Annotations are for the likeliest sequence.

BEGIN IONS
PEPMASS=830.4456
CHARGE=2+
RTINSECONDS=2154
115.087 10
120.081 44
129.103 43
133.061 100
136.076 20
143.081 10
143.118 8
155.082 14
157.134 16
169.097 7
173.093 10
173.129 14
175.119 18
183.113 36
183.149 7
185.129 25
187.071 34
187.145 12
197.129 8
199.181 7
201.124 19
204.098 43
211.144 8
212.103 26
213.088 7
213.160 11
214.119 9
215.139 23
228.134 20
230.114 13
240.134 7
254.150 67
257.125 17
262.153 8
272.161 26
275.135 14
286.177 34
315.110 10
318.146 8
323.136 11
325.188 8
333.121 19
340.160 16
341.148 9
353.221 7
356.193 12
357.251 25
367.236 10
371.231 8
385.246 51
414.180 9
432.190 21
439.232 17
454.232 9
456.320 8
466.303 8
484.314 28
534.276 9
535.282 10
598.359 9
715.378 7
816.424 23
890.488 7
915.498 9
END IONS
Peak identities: AA-CO internal 115.087, y1+ 133.061, AA internal 143.081, TA-H2O internal 155.082, AL-CO internal 157.134, TA internal 173.093, a2+ 173.129, b2-H2O+ 183.113, AL internal 185.129, y2-NH3+ 187.071, TL-CO internal 187.145, TL-H2O internal 197.129, b2+ 201.124, y2+ 204.098, QT-H2O internal 212.103, LV internal 213.160, VN internal 214.119, TL internal 215.139, VQ internal 228.134, QT internal 230.114, b3-H2O+ 254.150, y3-H2O+ 257.125, b3+ 272.161, y3+ 275.135, TAL internal 286.177, W[+31.9898]V internal 318.146, NW[+31.9898] internal 333.121, VQQ internal 356.193, a4+ 357.251, b4-H2O+ 367.236, b4+ 385.246, VNW[+31.9898] internal 432.190, a5+ 456.320, b5-H2O+ 466.303, b5+ 484.314, b6+ 598.359, b7+ 816.424, b8+ 915.498
Putative IDs:
- VTALVNW[+31.9898]VQQTLAAN - 90%
Molecular formula: C73H118N20O24 | Calculated monoisotopic mass: 1658.8628 Da | Error: +8.3 ppm | Matched intensity: 72% | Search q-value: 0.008 | Observed mass: 1658.877 Da | Order taken from the database: V1-T2, Q9-L12

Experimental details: The sample under study is from Nitrospira moscoviensis. Sample details: strain: M-1; genome: NZ_CP011801.1; material: cells; medium: NOB mineral salts medium with nitrite; setting: membrane bioreactor, steady state; extract: membrane protein fraction (DDM solubilised). Digest: trypsin. Run on Q Exactive.